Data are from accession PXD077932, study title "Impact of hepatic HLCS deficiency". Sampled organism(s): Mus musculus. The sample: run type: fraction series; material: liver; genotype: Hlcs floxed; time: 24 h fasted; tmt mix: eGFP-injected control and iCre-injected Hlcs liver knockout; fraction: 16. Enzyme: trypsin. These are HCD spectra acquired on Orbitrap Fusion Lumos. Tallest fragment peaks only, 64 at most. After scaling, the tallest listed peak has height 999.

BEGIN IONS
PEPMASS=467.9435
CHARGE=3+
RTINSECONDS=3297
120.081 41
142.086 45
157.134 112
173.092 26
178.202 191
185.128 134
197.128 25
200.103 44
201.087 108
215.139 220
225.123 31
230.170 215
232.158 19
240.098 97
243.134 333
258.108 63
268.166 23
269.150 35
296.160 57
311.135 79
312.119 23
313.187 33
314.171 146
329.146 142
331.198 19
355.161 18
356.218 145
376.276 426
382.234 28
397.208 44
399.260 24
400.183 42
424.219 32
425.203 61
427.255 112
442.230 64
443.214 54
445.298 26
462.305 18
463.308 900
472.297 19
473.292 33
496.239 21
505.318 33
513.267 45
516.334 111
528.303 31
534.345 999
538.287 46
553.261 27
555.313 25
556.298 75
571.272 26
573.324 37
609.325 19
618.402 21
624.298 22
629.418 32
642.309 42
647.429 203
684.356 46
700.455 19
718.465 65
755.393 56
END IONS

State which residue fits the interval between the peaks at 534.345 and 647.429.
The gap is 113.084, which matches leucine or isoleucine (L/I), residue mass 113.084.

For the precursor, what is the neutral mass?
With 1.00728 as the proton mass, (m/z − 1.00728) × 3 = 1400.809 Da.

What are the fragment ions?
y3	534.35
y2	463.31
y1	376.28
b2	243.13
a2	215.14
intact tag	230.17
y4	647.43
int. ELA	314.17
b3	356.22
int. AEQ	329.15
int. LA	185.13
b4	427.26
int. LA-CO	157.13
y3-H2O	516.33
int. AE	201.09
int. EQ-H2O	240.10
int. AEQ-H2O	311.14
b5	556.30
y5	718.47
int. LAEQ	442.23
int. EQ	258.11
int. ELA-H2O	296.16
b7	755.39
int. ELAE	443.21
b5-H2O	538.29
b6	684.36
int. QA	200.10
int. AEQA	400.18
int. QAL	313.19
y4-H2O	629.42
a5	528.30
b2-H2O	225.12
y2-H2O	445.30
int. AE-CO	173.09
a4	399.26
y2^2	232.16
y5-H2O	700.46

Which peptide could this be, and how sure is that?
LELAEQALASK[+229.1629] (prob. 99%)

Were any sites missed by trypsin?
The peptide contains none.

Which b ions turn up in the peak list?
b2, b3, b4, b5, b6 and b7.

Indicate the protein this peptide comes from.
Optineurin (Optn, Q8K3K8), residues 433 to 443.

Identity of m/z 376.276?
The peak at m/z 376.276 belongs to y1, i.e. the last residue (K), charge 1+.